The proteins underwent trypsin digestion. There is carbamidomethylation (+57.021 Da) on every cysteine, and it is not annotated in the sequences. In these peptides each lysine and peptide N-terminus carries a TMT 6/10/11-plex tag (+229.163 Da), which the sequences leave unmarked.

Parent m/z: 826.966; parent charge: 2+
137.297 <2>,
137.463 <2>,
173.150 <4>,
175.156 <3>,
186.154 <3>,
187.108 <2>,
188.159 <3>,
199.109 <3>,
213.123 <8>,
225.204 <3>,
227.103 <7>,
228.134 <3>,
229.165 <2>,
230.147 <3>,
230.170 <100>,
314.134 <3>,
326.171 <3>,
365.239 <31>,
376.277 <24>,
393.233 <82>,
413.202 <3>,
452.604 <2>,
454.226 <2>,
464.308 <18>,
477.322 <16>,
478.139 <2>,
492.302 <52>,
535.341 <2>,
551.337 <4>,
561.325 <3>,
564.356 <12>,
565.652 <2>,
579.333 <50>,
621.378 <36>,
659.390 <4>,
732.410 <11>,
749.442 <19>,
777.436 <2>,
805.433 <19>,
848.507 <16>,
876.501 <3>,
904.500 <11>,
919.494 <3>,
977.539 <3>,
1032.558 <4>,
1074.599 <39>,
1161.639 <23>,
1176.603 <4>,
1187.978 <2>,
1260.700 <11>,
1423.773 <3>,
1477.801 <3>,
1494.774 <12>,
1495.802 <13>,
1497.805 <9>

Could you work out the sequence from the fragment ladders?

A neutral mass of 1651.917 Da follows from the precursor at m/z 826.966 with charge 2+.

Starting from water plus a proton (19.018), the y series reads from the C-terminus:
y1 376.277: +357.259 = K(+229.16)
y2 477.322: +101.045 = T
y3 564.356: +87.034 = S
y4 621.378: +57.022 = G
y5 749.442: +128.064 = Q
y6 848.507: +99.065 = V
y7 977.539: +129.032 = E
y8 1074.599: +97.060 = P
y9 1161.639: +87.040 = S
y10 1260.700: +99.061 = V
Delta mass, final y ion to intact peptide (MH+): 392.22 = Y with the terminal +229.16

b ions read from the N-terminal end; the starting point is a proton (1.007):
b1 393.233: +392.226 = Y with the terminal +229.16
b2 492.302: +99.069 = V
b3 579.333: +87.031 = S
b5 805.433: +226.100 = possibly E + P
b6 904.500: +99.067 = V
b7 1032.558: +128.058 = Q
b9 1176.603: +144.045 = possibly G + S
From the last b ion to the whole peptide (MH+, less water): 458.31 = possibly K(+229.16) + T

The peptide in the match is YVSPEVQGSTK, at 1651.919 Da by calculation.

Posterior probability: 0.99
Fragment ions: 187.108 = internal-VS; 199.109 = internal-PE-CO; 227.103 = internal-PE; 228.134 = internal-VQ; 230.170 = intact tag; 314.134 = internal-SPE; 326.171 = internal-PEV; 365.239 = a1; 376.277 = y1; 393.233 = b1; 413.202 = internal-VSPE; 464.308 = a2; 477.322 = y2; 492.302 = b2; 551.337 = a3; 561.325 = b3-H2O; 564.356 = y3; 579.333 = b3; 621.378 = y4; 732.410 = y5-NH3; 749.442 = y5; 777.436 = a5; 805.433 = b5; 848.507 = y6; 876.501 = a6; 904.500 = b6; 977.539 = y7; 1032.558 = b7; 1074.599 = y8; 1161.639 = y9; 1176.603 = b9; 1260.700 = y10